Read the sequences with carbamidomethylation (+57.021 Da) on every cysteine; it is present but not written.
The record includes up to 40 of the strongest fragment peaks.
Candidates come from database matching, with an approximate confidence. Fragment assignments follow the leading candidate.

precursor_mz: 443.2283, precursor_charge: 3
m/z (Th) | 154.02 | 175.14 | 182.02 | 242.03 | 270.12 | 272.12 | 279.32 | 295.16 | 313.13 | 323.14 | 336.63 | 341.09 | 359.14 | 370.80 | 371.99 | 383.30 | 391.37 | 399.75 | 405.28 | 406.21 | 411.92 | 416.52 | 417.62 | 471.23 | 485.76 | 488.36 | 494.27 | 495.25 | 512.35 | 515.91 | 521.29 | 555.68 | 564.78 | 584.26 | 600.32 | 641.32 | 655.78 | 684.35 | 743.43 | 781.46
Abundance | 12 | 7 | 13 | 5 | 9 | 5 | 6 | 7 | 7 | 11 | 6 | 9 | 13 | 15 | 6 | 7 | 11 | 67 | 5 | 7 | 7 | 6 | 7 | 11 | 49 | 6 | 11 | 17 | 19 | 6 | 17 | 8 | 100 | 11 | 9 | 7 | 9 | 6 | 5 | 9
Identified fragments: 564.78 y11++ | 399.75 y7++ | 512.35 y10-H2O++ or b6-H2O | 521.29 y10++ | 182.02 b2-H2O | 359.14 y3 | 471.23 y4-NH3 | 341.09 b4-NH3 or y3-H2O | 270.12 b3-NH3 | 600.32 y12++ | 175.14 y1 | 488.36 y4 | 684.35 b8 | 272.12 y2
Top hit: QASATAPGRESPR
Certainty: firm
PTMs: none; Intensity explained: 53%; Cleavages seen: 9 of 12; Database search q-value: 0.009; Residues whose order the peaks leave open: A4-A6, P7-G8

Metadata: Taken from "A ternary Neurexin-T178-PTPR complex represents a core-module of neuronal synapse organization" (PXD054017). Species in the dataset: Mus musculus and Rattus norvegicus. The peptides come from proteins digested with trypsin. Low-resolution MS/MS; allow 0.5 m/z on fragment masses.